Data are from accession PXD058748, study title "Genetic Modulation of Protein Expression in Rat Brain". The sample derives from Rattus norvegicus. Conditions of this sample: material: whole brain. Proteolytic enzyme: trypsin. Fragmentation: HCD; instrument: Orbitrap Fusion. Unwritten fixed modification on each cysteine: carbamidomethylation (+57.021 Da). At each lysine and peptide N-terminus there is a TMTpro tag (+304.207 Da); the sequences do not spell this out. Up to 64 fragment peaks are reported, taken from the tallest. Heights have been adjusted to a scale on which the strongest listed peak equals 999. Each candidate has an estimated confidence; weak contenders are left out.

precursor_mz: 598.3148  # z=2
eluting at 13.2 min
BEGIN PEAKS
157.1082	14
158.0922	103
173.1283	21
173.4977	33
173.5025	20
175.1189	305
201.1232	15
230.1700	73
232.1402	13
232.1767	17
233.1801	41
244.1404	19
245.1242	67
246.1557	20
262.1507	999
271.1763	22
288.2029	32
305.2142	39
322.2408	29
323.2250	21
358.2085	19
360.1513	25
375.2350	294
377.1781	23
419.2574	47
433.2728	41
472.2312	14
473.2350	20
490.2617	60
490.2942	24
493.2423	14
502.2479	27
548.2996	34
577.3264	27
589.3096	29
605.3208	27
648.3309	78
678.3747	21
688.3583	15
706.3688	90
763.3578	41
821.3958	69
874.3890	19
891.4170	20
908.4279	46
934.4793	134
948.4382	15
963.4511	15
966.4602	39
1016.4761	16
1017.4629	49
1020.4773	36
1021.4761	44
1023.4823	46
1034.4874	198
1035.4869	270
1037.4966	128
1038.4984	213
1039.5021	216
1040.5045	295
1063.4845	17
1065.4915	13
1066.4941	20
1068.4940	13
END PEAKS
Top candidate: NEGTLDSR
Probability correct: 99%
Mods: only the fixed ones | Chemical formula: C42[13C]7H83N13[15N]2O19 | Backbone bonds with an ion: 7 of 7
What each peak is: 157.1082 [y1-H2O], 158.0922 [y1-NH3], 175.1189 [y1], 244.1404 [y2-H2O], 245.1242 [y2-NH3], 262.1507 [y2], 305.2142 [tag ion], 360.1513 [y3-NH3], 377.1781 [y3], 419.2574 [b1], 473.2350 [y4-NH3], 490.2617 [y4], 548.2996 [b2], 577.3264 [a3], 589.3096 [precursor-H2O²⁺], 605.3208 [b3], 648.3309 [y6], 678.3747 [a4], 688.3583 [b4-H2O], 706.3688 [b4], 934.4793 [b6]